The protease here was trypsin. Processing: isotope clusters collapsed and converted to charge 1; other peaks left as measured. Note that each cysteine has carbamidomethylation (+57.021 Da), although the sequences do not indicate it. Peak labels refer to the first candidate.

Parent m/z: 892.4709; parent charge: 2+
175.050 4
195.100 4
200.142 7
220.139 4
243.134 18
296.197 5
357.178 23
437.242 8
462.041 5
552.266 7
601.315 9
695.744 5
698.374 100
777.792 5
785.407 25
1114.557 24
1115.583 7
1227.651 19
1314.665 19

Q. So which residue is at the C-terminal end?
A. K (lysine).

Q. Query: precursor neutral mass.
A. Applying (m/z − 1.00728) × 2 yields 1782.927 Da.

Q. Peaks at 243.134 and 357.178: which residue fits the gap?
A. Gap: 114.044 | Match: asparagine (N) | Residue mass: 114.043

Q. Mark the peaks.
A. y5 601.315 | y6 698.374 | y7 785.407 | y10 1114.557 | y11 1227.651 | y12 1314.665 | b2 243.134 | b3 357.178 | internal-PPLE 437.242 | internal-PPLED 552.266

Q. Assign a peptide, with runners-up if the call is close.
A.
  IENLSLSELSPPLEDK [high, 99%]

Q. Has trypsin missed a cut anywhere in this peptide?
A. No site was missed.